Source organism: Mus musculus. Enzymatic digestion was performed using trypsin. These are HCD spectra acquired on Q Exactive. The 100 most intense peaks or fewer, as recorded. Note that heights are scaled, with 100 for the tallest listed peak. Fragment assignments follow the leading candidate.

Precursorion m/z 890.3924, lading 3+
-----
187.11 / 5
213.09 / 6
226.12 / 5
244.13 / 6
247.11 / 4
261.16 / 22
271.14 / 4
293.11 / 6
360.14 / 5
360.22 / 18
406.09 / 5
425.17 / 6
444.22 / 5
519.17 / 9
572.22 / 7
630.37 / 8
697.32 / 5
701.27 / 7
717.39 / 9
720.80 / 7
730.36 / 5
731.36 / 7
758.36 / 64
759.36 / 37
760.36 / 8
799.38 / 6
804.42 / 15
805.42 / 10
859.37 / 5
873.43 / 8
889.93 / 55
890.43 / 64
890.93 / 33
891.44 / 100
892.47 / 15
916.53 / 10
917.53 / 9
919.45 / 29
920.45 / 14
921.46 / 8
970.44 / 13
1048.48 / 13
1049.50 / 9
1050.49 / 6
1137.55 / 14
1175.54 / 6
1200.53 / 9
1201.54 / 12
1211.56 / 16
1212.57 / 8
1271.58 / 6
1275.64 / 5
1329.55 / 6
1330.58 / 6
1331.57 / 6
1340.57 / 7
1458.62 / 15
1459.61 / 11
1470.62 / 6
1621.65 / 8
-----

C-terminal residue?
That is lysine (K).

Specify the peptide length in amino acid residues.
23 residues.

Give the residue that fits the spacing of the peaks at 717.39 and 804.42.
That is a gap of 87.03, so it matches serine (S) (residue mass 87.03).

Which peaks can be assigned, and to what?
261.16 y2 +NK
360.22 y3 +V
630.37 y6 +GNV
717.39 y7 +S
804.42 y8 +S
919.45 y9 +D
1048.48 y10 +E
1211.56 y11 +Y
444.22 b4
758.36 b6 +WQ
970.44 b8 +PD
1200.53 b10 +TE
1458.62 b12 +EE
244.13 y2-17
720.80 b12-18(2+)
730.36 a6
213.09 internal PD
226.12 internal QP
271.14 internal GNV
293.11 internal EY
360.14 internal TEE
572.22 internal PDTEE
759.36 b6 iso1
760.36 b6 iso2
805.42 y8 iso1
920.45 y9 iso1
921.46 y9 iso2
1201.54 b10 iso1
1212.57 y11 iso1
1459.61 b12 iso1

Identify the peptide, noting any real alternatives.
ASERWQPDTEEEYEDSSGNVVNK 0.99

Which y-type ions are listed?
y2, y3, y6, y7, y8, y9, y10 and y11.

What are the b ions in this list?
b4, b6, b8, b10 and b12.